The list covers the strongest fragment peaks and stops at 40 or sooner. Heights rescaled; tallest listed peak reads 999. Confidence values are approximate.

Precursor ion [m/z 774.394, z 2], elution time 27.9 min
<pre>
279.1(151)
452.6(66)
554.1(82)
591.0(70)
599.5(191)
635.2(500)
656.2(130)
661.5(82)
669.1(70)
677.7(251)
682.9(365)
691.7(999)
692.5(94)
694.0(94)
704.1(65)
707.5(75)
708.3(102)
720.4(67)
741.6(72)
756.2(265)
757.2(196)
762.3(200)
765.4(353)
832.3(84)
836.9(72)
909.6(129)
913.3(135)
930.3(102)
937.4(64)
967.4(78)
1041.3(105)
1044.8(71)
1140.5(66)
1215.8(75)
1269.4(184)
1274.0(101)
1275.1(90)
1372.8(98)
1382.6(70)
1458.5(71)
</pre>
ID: LADGGATNQGRVEIF
Est. probability: 0.45
Also possible: something unlisted (prob. 0.55)
Neutral mass: 1546.773 Da
Ions assigned:
  279.1 y2+
  635.2 b13++
  691.7 b14++
  720.4 y6+
  765.4 parent-H2O++
  1041.3 b11+
  1140.5 b12+
  1269.4 b13+
  1382.6 b14+

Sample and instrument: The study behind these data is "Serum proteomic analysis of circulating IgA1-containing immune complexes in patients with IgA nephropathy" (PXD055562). Origin (species): Homo sapiens. The proteins underwent trypsin digestion. Run on LTQ Orbitrap Velos. The fragment scans are low resolution (about ±0.5 m/z).